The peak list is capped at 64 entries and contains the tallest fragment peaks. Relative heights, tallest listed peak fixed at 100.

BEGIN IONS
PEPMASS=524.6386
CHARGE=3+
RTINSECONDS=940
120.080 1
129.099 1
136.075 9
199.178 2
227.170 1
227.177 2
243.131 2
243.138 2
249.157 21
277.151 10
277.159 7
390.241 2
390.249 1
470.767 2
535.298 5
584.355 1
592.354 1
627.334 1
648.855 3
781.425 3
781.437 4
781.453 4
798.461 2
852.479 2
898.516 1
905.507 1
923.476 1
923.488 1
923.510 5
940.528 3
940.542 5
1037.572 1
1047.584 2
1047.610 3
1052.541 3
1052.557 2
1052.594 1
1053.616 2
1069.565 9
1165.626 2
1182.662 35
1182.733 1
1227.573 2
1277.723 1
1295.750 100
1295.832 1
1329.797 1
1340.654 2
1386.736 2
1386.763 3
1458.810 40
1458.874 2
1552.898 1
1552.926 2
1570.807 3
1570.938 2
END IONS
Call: IYILEAAPRQRIE
Posterior probability: 99%
Molecular formula: C71H118N20O20; Calculated monoisotopic mass: 1570.8831 Da; Backbone bonds with an ion: 6 of 12; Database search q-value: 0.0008; Taxon: Homo sapiens; Residues whose order the peaks leave open: P8-E13
Fragment matches: 1295.750 = y11, 1458.810 = y12, 1182.662 = y10, 249.157 = a2, 277.151 = b2, 1069.565 = y9, 136.075 = immonium Y, 277.159 = int. YI, 535.298 = y9 2+, 923.510 = y8-NH3, 781.437 = y6-NH3, 1052.541 = y9-NH3, 940.528 = y8, 199.178 = int. IL-CO, 798.461 = y6, 470.767 = y8 2+, 852.479 = y7-NH3, 390.241 = b3, 243.138 = int. LE, 1165.626 = y10-NH3, 243.131 = y2-H2O, 227.177 = int. IL, 1277.723 = y11-H2O

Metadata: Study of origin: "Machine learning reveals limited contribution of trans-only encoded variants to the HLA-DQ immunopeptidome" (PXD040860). Taxon: Homo sapiens. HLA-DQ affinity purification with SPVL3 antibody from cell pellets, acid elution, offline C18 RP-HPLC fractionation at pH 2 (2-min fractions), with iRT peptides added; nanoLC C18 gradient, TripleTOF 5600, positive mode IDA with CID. Experimental condition: run type: fraction series; strain: IHW09061; material: HLA-homozygous B lymphoblastoid cells; medium: RPMI with 15% fetal bovine serum and sodium pyruvate; extract: HLA-DQ-bound peptides (SPVL3 antibody affinity eluate); fraction: RP-HPLC fraction 21. Data were acquired on peptides that had not been treated with a protease. Instrument | TripleTOF 5600.